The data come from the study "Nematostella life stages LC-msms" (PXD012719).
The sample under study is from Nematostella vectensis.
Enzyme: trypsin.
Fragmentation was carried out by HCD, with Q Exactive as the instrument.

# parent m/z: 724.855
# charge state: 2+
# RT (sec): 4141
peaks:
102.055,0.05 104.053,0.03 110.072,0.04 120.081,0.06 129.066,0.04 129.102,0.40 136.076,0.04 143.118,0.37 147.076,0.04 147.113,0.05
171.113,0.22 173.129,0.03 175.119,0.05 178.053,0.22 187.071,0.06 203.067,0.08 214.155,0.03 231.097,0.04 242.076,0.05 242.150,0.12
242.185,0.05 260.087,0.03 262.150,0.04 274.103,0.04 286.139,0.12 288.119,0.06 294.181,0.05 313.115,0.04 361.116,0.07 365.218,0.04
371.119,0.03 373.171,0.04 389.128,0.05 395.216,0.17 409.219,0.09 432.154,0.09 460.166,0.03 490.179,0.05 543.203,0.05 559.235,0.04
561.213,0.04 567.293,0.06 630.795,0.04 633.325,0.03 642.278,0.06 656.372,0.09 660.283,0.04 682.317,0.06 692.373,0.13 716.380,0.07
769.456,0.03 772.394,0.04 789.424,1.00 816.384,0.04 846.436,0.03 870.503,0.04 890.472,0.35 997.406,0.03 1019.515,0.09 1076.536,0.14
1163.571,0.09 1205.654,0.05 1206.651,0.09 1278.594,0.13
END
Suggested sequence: AVDSGETPPSVFSR
P(correct): 99%
Competing matches: none found
Modified residues: none
Chemical formula: C62H97N17O23
Monoisotopic mass: 1447.6943 Da
Protein match: LIM domain-binding protein 3 (ldb3, I2G9D3)
Residues: 294-307
Species: Nematostella vectensis
Precursor neutral mass: 1447.695 Da
Fragment matches: 102.055: imm E, 120.081: imm F, 143.118: a2, 171.113: b2, 175.119: y1, 187.071: int GE, 203.067: int DS, 231.097: int ET, 242.076: int DSG-H2O, 260.087: int DSG, 262.150: y2, 274.103: int SGE, 286.139: b3, 288.119: int GET, 373.171: b4, 389.128: int DSGE, 395.216: y7(2+), 409.219: y3, 559.235: b6, 630.795: y12-H2O(2+), 642.278: b7-H2O, 660.283: b7, 692.373: y6, 772.394: y7-NH3, 789.424: y7, 890.472: y8, 1019.515: y9, 1076.536: y10, 1163.571: y11, 1278.594: y12